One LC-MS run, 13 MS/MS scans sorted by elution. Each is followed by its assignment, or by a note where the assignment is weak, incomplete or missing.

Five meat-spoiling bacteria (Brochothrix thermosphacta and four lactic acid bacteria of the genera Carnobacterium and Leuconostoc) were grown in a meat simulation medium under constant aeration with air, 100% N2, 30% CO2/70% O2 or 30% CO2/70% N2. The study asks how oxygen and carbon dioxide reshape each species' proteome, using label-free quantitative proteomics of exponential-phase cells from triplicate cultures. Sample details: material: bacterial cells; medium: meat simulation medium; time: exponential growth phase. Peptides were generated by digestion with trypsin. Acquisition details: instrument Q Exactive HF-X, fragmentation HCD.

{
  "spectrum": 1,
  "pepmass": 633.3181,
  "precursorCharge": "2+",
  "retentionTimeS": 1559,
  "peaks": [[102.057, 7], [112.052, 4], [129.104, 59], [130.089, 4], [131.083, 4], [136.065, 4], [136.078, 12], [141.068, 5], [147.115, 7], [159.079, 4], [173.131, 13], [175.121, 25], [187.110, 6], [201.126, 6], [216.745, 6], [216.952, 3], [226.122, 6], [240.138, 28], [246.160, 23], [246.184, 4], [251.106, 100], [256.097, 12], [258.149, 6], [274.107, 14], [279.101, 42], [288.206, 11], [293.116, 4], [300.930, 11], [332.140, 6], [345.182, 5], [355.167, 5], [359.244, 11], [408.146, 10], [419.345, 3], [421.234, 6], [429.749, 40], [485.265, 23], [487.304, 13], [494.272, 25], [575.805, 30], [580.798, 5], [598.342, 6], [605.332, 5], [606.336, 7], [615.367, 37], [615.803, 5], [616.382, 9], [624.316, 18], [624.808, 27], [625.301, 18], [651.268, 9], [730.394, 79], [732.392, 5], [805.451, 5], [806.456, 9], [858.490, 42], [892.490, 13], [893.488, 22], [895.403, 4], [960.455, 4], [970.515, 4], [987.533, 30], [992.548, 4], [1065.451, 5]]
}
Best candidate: DYEKDQQIAR
Match probability: 0.99
Modifications: none; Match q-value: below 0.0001; Precursor neutral mass: 1264.622 Da
Peak identities: [(102.057, "imm(E)"), (136.078, "imm(Y)"), (175.121, "y1"), (240.138, "internal-EK-18"), (246.160, "y2"), (251.106, "a2"), (258.149, "internal-EK"), (279.101, "b2"), (293.116, "internal-YE"), (359.244, "y3"), (408.146, "b3"), (421.234, "y7-17^2"), (429.749, "y7^2"), (485.265, "y8-18^2"), (487.304, "y4"), (494.272, "y8^2"), (575.805, "y9^2"), (598.342, "y5-17"), (615.367, "y5"), (624.316, "parent-18^2"), (624.808, "parent-17^2"), (651.268, "b5"), (730.394, "y6"), (858.490, "y7"), (970.515, "y8-17"), (987.533, "y8")]
Likely interfering peptide: GTDVSSLSENKK, charge 2, m/z 632.83; its peaks: y1 147.115, b2 159.079, b3 274.107, y5 605.332, y7 805.451, y8 892.490

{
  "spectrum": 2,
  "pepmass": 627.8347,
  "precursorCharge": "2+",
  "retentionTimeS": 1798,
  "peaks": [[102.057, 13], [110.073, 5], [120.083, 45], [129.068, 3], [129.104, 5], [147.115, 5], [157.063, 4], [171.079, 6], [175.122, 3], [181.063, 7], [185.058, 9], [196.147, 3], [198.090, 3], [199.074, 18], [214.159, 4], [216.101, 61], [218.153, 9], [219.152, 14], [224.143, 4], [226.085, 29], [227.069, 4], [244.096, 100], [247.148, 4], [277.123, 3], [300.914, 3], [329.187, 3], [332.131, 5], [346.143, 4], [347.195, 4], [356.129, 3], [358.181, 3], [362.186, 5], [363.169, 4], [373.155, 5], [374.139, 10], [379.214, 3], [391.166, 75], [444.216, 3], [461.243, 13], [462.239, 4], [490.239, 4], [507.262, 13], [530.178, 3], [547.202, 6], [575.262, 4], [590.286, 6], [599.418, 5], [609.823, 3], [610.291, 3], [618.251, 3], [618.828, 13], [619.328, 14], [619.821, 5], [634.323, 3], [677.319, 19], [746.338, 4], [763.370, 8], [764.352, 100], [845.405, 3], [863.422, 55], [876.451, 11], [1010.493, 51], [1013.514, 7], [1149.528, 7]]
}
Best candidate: QIHLETEQTR
Match probability: 0.90
Modifications: none; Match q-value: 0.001; Precursor neutral mass: 1253.655 Da
Peak identities: [(102.057, "imm(E)"), (110.073, "imm(H)"), (175.122, "y1"), (214.159, "a2"), (224.143, "b2-18"), (362.186, "b3-17"), (379.214, "b3"), (507.262, "y8^2"), (618.828, "parent-18^2"), (619.328, "parent-17^2"), (634.323, "y5"), (746.338, "y6-17"), (763.370, "y6"), (876.451, "y7"), (1013.514, "y8")]
Likely interfering peptide: NEFVSSENEAK, charge 2, m/z 627.29; its peaks: y1 147.115, y2 218.153, b2 244.096, y3 347.195, b3 391.166, y4 461.243, b4 490.239, y5 590.286, y6 677.319, y7 764.352, y8 863.422, y9 1010.493

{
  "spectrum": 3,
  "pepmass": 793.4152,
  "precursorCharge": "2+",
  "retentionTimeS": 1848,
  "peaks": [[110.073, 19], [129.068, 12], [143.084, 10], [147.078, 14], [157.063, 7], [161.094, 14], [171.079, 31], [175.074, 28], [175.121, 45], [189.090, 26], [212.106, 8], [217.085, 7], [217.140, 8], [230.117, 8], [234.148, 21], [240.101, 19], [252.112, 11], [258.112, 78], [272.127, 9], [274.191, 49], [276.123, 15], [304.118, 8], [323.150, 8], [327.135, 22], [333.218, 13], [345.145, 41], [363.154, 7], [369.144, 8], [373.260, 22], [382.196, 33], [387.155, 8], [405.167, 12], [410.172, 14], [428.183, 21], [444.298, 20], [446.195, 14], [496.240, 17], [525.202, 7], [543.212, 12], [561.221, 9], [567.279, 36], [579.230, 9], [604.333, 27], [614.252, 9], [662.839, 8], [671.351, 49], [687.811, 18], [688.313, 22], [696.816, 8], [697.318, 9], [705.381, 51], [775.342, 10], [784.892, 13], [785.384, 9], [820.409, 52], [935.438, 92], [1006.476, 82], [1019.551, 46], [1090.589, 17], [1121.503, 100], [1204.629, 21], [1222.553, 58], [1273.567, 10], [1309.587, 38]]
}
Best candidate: MIHNAPNTSSSIVSK
Match probability: 0.90
Modifications: none; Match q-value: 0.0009; Precursor neutral mass: 1584.816 Da
Peak identities: [(110.073, "imm(H)"), (217.140, "a2"), (234.148, "y2"), (333.218, "y3"), (382.196, "b3"), (496.240, "b4"), (567.279, "b5"), (662.839, "y13-17^2"), (671.351, "y13^2"), (1019.551, "y10"), (1090.589, "y11"), (1204.629, "y12")]

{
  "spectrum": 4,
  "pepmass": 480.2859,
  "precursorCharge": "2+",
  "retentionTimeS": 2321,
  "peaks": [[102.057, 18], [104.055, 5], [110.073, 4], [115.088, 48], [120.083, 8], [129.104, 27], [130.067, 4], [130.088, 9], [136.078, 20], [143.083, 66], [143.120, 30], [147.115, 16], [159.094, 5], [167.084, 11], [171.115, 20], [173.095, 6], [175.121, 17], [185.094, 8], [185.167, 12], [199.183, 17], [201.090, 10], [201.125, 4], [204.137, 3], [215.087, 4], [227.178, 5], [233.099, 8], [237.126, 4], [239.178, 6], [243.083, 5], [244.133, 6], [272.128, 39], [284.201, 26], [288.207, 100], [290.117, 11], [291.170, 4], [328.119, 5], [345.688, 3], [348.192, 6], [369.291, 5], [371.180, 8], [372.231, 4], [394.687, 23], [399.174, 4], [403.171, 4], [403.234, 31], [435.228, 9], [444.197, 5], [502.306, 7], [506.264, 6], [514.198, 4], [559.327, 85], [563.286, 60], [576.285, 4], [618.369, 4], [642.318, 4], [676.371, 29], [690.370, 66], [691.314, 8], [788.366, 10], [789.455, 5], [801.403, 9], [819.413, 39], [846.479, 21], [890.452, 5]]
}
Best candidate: IGLIGASGSGK
Match probability: 0.99
Modifications: none; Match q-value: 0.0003; Precursor neutral mass: 958.557 Da
Peak identities: [(129.104, "y1-18"), (130.088, "y1-17"), (143.120, "a2"), (147.115, "y1"), (171.115, "b2"), (204.137, "y2"), (284.201, "b3"), (291.170, "y3"), (348.192, "y4"), (435.228, "y5"), (506.264, "y6"), (563.286, "y7"), (676.371, "y8"), (789.455, "y9"), (846.479, "y10")]
Likely interfering peptide: AAEMGVDIR, charge 2, m/z 481.25; its peaks: b2 143.083, y1 175.121, b3 272.128, y2 288.207, b4 403.171, y3 403.234, y4 502.306, y5 559.327, y6 690.370, y7 819.413, y8 890.452

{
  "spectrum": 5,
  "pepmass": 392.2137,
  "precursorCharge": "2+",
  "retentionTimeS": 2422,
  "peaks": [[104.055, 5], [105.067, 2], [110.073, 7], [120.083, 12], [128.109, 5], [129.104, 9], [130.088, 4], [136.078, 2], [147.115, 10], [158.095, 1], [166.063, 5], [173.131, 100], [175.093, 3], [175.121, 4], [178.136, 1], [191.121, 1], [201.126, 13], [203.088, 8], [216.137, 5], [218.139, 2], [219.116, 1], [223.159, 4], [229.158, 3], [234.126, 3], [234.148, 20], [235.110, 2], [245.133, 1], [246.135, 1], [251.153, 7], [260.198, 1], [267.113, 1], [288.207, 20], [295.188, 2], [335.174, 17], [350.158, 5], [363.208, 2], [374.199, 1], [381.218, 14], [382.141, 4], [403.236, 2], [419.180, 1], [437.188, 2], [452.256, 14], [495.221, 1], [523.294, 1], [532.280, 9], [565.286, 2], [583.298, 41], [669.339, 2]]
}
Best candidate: SIMAFSK
Match probability: 0.99
Modifications: none; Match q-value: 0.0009; Precursor neutral mass: 782.413 Da
Peak identities: [(104.055, "imm(M)"), (120.083, "imm(F)"), (129.104, "y1-18"), (130.088, "y1-17"), (147.115, "y1"), (173.131, "a2"), (175.093, "internal-MA-28"), (191.121, "internal-AF-28"), (201.126, "b2"), (203.088, "internal-MA"), (216.137, "y2-18"), (219.116, "internal-AF"), (234.148, "y2"), (235.110, "internal-FS"), (245.133, "internal-IM"), (350.158, "internal-MAF"), (363.208, "y3-18"), (381.218, "y3"), (437.188, "internal-MAFS"), (452.256, "y4"), (565.286, "y5-18"), (583.298, "y5")]

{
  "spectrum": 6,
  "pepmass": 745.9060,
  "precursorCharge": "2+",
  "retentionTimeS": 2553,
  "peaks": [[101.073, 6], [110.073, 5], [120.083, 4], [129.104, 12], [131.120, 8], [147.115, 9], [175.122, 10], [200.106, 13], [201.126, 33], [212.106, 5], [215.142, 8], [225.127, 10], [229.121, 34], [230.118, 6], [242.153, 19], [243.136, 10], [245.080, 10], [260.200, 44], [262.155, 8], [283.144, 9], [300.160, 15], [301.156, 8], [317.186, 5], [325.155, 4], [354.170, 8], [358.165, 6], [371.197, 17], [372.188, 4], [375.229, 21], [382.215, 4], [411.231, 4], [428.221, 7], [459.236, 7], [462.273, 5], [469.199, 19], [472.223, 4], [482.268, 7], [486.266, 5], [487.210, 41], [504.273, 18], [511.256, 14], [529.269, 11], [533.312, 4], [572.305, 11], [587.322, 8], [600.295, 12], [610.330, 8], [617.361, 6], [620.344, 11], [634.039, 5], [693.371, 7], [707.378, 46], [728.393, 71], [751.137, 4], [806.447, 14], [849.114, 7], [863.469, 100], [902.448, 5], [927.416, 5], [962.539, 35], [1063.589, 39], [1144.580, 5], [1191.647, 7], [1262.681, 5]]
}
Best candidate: DIAQTVGVSSATVSR
Match probability: 0.99
Modifications: none; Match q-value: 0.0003; Precursor neutral mass: 1489.797 Da
Peak identities: [(101.073, "imm(Q)"), (175.122, "y1"), (200.106, "internal-AQ"), (201.126, "a2"), (212.106, "internal-QT-18"), (229.121, "b2"), (230.118, "internal-QT"), (262.155, "y2"), (283.144, "internal-AQT-18"), (300.160, "b3"), (301.156, "internal-AQT"), (428.221, "b4"), (462.273, "y4"), (511.256, "b5-18"), (529.269, "b5"), (533.312, "y5"), (587.322, "y12-18^2"), (610.330, "b6-18"), (620.344, "y6"), (707.378, "y7"), (806.447, "y8"), (863.469, "y9"), (962.539, "y10"), (1063.589, "y11"), (1191.647, "y12"), (1262.681, "y13")]

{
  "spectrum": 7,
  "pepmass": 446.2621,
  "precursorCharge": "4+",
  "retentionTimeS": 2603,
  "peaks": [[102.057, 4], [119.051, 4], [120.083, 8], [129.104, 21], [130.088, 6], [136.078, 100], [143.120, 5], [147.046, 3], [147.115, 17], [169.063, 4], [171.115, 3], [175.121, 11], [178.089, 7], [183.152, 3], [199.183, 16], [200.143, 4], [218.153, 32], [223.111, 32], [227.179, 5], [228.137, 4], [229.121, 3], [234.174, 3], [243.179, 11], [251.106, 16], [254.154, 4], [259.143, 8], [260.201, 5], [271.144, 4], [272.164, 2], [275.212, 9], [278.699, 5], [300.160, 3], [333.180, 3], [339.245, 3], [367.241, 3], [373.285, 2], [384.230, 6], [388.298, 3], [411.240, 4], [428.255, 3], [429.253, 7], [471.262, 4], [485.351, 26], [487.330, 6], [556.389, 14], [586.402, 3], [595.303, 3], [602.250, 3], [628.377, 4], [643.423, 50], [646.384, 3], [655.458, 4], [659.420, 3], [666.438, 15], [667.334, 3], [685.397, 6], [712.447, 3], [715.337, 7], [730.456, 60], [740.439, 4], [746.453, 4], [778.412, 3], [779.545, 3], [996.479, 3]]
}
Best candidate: EGLLNDDKELVAPIKK
Match probability: 0.99
Modifications: none; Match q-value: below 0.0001; Precursor neutral mass: 1781.019 Da
Peak identities: [(102.057, "a1"), (129.104, "y1-18"), (130.088, "y1-17"), (147.115, "y1"), (169.063, "b2-18"), (243.179, "y4^2"), (272.164, "a3"), (275.212, "y2"), (278.699, "y5^2"), (300.160, "b3"), (388.298, "y3"), (485.351, "y4"), (556.389, "y5"), (628.377, "y11^2"), (655.458, "y6"), (685.397, "y12^2"), (996.479, "b9-18")]

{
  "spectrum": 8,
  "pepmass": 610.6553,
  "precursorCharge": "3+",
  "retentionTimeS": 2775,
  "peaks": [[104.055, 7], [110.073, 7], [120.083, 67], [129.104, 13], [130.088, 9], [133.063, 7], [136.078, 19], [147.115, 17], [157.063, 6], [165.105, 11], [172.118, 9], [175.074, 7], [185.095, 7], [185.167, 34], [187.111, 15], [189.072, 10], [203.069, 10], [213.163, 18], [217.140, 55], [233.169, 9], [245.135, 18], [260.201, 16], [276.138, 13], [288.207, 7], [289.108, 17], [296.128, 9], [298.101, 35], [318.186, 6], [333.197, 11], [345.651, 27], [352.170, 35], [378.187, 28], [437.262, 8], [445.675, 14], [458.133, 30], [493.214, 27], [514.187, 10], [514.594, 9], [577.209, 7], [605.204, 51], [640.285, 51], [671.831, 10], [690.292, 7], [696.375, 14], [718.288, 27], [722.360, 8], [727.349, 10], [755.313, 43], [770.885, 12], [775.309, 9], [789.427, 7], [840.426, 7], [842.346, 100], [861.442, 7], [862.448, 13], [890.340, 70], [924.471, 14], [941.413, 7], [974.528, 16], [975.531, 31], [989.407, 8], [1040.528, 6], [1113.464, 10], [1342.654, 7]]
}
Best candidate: VLFQGSSAEQEAHIWK
Match probability: 0.90
Modifications: none; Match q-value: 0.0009; Precursor neutral mass: 1828.944 Da
Peak identities: [(110.073, "imm(H)"), (120.083, "imm(F)"), (129.104, "y1-18"), (130.088, "y1-17"), (147.115, "y1"), (185.167, "a2"), (213.163, "b2"), (333.197, "y2"), (671.831, "y12^2"), (727.349, "y13-17^2"), (1040.528, "y8"), (1342.654, "y12")]

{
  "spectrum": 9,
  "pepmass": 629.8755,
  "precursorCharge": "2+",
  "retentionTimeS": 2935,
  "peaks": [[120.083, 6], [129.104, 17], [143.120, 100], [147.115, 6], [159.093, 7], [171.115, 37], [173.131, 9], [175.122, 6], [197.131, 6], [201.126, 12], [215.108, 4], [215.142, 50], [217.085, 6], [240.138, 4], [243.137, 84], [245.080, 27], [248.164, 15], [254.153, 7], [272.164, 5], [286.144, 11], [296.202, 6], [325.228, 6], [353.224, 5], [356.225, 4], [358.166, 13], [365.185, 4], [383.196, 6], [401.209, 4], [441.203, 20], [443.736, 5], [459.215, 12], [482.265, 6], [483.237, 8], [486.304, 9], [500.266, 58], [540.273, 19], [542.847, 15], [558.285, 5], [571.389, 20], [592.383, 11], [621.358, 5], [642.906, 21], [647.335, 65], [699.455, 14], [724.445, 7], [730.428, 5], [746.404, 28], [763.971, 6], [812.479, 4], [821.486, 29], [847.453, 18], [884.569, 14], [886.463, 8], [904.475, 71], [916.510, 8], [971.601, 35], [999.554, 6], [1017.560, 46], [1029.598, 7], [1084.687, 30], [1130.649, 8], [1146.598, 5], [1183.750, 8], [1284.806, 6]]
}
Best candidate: no reliable match
Precursor neutral mass: 1257.736 Da

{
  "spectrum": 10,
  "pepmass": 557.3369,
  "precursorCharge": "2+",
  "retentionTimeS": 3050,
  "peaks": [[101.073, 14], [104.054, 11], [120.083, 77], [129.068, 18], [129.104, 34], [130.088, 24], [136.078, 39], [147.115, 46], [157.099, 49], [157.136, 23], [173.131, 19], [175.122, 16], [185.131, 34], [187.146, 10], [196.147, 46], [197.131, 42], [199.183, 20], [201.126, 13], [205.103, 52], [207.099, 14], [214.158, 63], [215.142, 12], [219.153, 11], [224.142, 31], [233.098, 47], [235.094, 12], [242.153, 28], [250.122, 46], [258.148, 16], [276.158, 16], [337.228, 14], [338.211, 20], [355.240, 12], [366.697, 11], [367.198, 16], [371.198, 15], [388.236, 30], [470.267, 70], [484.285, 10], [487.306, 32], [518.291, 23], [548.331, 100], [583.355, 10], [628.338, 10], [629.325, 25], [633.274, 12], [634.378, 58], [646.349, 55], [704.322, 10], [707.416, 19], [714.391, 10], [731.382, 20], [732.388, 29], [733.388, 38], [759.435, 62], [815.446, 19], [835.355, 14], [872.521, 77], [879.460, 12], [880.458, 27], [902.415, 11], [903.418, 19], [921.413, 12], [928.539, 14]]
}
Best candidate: QILLQELEK
Match probability: 0.99
Modifications: none; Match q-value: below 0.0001; Precursor neutral mass: 1112.659 Da
Peak identities: [(101.073, "a1"), (129.104, "y1-18"), (130.088, "y1-17"), (147.115, "y1"), (214.158, "a2"), (224.142, "b2-18"), (242.153, "b2"), (258.148, "y2-18"), (276.158, "y2"), (337.228, "b3-18"), (338.211, "b3-17"), (355.240, "b3"), (371.198, "internal-LQE"), (484.285, "internal-LLQE"), (518.291, "y4"), (548.331, "parent-18^2"), (628.338, "y5-18"), (629.325, "y5-17"), (646.349, "y5"), (707.416, "b6-18"), (759.435, "y6"), (872.521, "y7")]
Likely interfering peptide: MREESISSIFVVNR, charge 3, m/z 556.30; its peaks: y1 175.122, y3 388.236, y4 487.306, b5 633.274, y5 634.378

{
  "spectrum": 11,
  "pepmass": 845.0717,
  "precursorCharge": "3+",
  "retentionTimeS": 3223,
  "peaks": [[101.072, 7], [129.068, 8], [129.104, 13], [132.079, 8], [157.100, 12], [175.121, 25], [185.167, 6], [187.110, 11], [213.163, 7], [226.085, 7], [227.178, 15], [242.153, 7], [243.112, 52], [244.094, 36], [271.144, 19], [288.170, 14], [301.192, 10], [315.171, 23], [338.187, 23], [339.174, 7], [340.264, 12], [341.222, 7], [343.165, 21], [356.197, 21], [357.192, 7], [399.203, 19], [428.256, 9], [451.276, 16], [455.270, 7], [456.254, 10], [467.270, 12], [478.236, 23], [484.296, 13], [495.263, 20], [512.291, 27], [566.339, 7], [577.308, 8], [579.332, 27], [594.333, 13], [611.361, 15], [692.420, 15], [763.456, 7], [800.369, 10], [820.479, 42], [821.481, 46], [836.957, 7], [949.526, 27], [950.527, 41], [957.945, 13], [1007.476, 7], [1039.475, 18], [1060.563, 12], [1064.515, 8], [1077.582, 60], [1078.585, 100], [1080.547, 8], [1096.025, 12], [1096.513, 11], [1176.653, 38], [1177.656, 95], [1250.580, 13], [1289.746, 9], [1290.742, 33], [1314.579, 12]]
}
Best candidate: GADVLYTDVWVSM[Oxidation]GEEDKFAER
Match probability: 0.90
Modifications: oxidation on M13; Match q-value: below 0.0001; Precursor neutral mass: 2532.193 Da
Peak identities: [(101.072, "a2"), (129.068, "b2"), (175.121, "y1"), (226.085, "b3-18"), (244.094, "b3"), (315.171, "a4"), (343.165, "b4"), (357.192, "y3-18"), (428.256, "a5"), (456.254, "b5"), (800.369, "y13^2"), (957.945, "y16^2"), (1007.476, "y17-64^2"), (1039.475, "y17^2"), (1096.025, "y18^2"), (1250.580, "y11-64"), (1314.579, "y11")]
Likely interfering peptide: GVNQLVQEGAIQLYR, charge 2, m/z 844.47; its peaks: b2 157.100, b3 271.144, y2 338.187, b4 399.203, b5 512.291, y4 579.332, b6 611.361, y5 692.420, y6 763.456, y7 820.479, y8 949.526, y9 1077.582, y10 1176.653, y11 1289.746

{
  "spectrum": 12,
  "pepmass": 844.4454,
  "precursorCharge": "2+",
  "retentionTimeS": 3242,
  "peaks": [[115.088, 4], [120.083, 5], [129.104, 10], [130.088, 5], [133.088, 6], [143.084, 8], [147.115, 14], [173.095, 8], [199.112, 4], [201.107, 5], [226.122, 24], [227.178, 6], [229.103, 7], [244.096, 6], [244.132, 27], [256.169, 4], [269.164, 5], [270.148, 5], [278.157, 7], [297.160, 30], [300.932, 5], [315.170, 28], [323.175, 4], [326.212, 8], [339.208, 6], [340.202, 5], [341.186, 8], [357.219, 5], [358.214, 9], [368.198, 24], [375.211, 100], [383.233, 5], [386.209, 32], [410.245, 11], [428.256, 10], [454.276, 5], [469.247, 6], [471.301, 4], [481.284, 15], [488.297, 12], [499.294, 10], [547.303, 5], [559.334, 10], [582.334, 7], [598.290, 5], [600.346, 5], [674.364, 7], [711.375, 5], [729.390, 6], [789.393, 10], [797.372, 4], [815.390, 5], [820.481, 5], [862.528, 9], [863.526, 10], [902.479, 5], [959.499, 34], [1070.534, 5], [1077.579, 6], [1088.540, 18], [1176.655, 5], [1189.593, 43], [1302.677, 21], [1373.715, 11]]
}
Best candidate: AATAALTEGIDDALPMK
Match probability: 0.99
Modifications: none; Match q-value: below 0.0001; Precursor neutral mass: 1686.876 Da
Peak identities: [(115.088, "a2"), (129.104, "y1-18"), (130.088, "y1-17"), (143.084, "b2"), (147.115, "y1"), (173.095, "internal-AT"), (201.107, "internal-PM-28"), (226.122, "b3-18"), (229.103, "internal-PM"), (244.132, "b3"), (256.169, "internal-AAL"), (278.157, "y2"), (297.160, "b4-18"), (315.170, "b4"), (357.219, "internal-TAAL"), (358.214, "a5"), (368.198, "b5-18"), (375.211, "y3"), (386.209, "b5"), (471.301, "a6"), (481.284, "b6-18"), (488.297, "y4"), (499.294, "b6"), (559.334, "y5"), (582.334, "b7-18"), (600.346, "b7"), (674.364, "y6"), (711.375, "b8-18"), (729.390, "b8"), (789.393, "y7"), (902.479, "y8"), (959.499, "y9"), (1070.534, "y10-18"), (1088.540, "y10"), (1189.593, "y11"), (1302.677, "y12"), (1373.715, "y13")]

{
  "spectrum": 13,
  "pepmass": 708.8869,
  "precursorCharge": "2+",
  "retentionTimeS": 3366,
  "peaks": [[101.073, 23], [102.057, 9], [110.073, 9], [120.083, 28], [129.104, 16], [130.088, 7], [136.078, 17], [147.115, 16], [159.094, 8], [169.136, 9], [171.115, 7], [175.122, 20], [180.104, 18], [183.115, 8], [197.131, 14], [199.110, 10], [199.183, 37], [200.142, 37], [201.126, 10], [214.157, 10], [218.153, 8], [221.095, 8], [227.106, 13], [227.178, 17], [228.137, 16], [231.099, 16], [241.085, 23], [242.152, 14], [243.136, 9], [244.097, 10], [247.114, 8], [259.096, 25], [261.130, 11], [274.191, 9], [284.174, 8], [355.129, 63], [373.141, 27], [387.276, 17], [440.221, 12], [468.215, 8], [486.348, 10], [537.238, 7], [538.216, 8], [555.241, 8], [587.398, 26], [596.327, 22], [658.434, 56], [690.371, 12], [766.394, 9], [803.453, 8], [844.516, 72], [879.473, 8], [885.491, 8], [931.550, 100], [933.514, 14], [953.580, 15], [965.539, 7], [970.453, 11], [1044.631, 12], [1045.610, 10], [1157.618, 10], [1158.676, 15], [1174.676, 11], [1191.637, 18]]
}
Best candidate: EENLSWATVIVR
Match probability: 0.99
Modifications: none; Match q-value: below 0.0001; Precursor neutral mass: 1415.759 Da
Peak identities: [(102.057, "a1"), (159.094, "imm(W)"), (175.122, "y1"), (183.115, "internal-LS-18"), (200.142, "internal-NL-28"), (201.126, "internal-LS"), (228.137, "internal-NL"), (231.099, "a2"), (241.085, "b2-18"), (244.097, "internal-EN"), (259.096, "b2"), (274.191, "y2"), (355.129, "b3-18"), (373.141, "b3"), (387.276, "y3"), (468.215, "b4-18"), (486.348, "y4"), (587.398, "y5"), (658.434, "y6"), (844.516, "y7"), (931.550, "y8"), (1044.631, "y9"), (1158.676, "y10")]